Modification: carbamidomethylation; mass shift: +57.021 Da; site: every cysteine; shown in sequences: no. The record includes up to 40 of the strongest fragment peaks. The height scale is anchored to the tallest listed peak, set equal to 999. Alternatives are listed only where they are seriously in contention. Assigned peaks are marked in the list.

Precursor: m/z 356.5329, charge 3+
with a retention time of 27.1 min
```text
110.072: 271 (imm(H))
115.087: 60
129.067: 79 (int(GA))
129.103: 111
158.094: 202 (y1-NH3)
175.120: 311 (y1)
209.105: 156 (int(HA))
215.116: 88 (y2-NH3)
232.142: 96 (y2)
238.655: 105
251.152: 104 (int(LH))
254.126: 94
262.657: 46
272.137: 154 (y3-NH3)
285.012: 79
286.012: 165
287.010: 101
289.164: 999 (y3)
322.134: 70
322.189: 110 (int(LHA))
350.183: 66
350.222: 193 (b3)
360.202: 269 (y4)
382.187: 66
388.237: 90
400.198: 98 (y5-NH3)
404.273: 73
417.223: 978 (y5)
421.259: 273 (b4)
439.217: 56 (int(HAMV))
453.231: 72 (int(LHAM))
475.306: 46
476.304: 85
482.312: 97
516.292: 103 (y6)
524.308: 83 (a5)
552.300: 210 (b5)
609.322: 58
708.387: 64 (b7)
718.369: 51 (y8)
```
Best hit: VLHAMVGAGGR
Match probability: 0.99
Mods: none | Error: +5.9 ppm | Matched intensity: 78% | From protein: Kelch-like protein 26 (KLHL26, Q53HC5) | Location: 499-509 | Observed mass: 1066.577 Da | Residues the ladder does not order: V1-H3

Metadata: Organism of origin: Homo sapiens. The protein sample was treated with trypsin for digestion. Precursors were fragmented using HCD.